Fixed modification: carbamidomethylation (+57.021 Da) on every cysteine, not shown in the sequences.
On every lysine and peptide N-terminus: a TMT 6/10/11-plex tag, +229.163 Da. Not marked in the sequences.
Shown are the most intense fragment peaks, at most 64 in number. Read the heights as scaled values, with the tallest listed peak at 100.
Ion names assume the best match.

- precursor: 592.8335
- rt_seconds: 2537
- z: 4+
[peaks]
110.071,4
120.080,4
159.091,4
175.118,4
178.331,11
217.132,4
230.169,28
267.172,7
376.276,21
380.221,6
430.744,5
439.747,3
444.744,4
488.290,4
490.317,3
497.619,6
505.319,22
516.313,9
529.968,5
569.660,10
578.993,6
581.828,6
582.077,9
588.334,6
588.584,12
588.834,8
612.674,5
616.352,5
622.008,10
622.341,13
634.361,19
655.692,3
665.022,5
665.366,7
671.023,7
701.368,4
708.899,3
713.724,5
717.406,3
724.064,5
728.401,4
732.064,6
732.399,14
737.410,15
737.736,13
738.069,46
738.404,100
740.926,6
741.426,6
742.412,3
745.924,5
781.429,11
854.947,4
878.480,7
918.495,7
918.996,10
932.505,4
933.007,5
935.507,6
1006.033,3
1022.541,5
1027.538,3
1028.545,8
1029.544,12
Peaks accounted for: 376.276 = y1 +K, 505.319 = y2 +E, 634.361 = y3 +E, 781.429 = y4 +F, 878.480 = y5 +P, 439.747 = y5^2, 935.507 = y6 +G, 1022.541 = y7 +S, 740.926 = y9^2 +TK, 918.495 = y12^2 +PEE, 612.674 = y12^3, 267.172 = b2^2 +FR, 380.221 = b4^2 +PE, 444.744 = b5^2 +E, 717.406 = b8^2 +TKS, 745.924 = b9^2 +G, 497.619 = b9^3, 529.968 = b10^3 +P, 578.993 = b11^3 +F, 932.505 = b12^2 +E, 622.008 = b12^3, 665.022 = b13^3 +E, 488.290 = y2-NH3, 616.352 = y3-H2O, 430.744 = y5-H2O^2, 516.313 = b2-NH3, 741.426 = b4-H2O, 742.412 = b4-NH3, 708.899 = b8-NH3^2, 737.410 = b9-NH3^2, 588.334 = precursor-H2O^4, 588.584 = precursor-NH3^4, 120.080 = Imm-F, 230.169 = whole tag, 588.834 = precursor-NH3^4+i, 622.341 = b12^3+i, 918.996 = y12^2+i, 933.007 = b12^2+i
Interpretation: FRPEETKSGPFEEK
Posterior probability: 0.99
Modified residues: only the fixed ones; Molecular formula: C99[13C]12H173N22[15N]3O31; Theoretical neutral mass: 2367.3043 Da; Explained intensity: 51%; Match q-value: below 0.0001; Taxon: Homo sapiens; Order not fixed by the main ion series: F1-R2, P3-E4, T6-K7

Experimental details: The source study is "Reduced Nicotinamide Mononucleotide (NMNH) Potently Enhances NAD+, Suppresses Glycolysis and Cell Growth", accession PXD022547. The sample derives from Homo sapiens. Experimental condition: material: cultured cells. Digestion of the proteins employed trypsin. Instrument: Orbitrap Fusion Lumos; fragmentation: HCD.